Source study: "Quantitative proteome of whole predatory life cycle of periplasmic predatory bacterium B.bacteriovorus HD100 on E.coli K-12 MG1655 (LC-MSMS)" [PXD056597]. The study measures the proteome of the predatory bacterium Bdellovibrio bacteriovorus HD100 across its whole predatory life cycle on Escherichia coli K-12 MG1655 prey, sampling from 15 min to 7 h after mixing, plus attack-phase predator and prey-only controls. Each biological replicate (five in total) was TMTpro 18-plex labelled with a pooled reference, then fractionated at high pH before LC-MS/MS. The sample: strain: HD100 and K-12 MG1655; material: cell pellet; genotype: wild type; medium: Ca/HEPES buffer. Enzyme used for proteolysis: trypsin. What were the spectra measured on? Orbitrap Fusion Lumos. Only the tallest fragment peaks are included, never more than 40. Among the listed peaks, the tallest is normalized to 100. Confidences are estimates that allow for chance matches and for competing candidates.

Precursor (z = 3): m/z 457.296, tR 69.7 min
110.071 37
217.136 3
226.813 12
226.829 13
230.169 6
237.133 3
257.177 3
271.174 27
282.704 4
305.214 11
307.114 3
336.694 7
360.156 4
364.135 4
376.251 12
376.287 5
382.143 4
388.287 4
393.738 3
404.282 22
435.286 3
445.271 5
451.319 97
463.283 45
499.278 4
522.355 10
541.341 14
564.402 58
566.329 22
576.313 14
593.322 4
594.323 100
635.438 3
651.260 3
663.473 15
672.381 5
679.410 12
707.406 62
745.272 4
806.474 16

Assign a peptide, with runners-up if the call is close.
(tmtpro)-ASMIVIK(tmtpro)
Confidence: firm, 98%
Other candidates: nothing close

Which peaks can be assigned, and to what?
* 282.704 = y(2)(2+)
* 305.214 = tag ion
* 376.251 = b(1)
* 435.286 = a(2)
* 445.271 = b(2)-18
* 451.319 = y(1)
* 463.283 = b(2)
* 564.402 = y(2)
* 566.329 = a(3)
* 576.313 = b(3)-18
* 594.323 = b(3)
* 663.473 = y(3)
* 679.410 = a(4)
* 707.406 = b(4)
* 806.474 = b(5)

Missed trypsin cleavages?
No.

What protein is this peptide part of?
Uncharacterized protein (Bd1580, Q6MMP6), residues 290 to 296.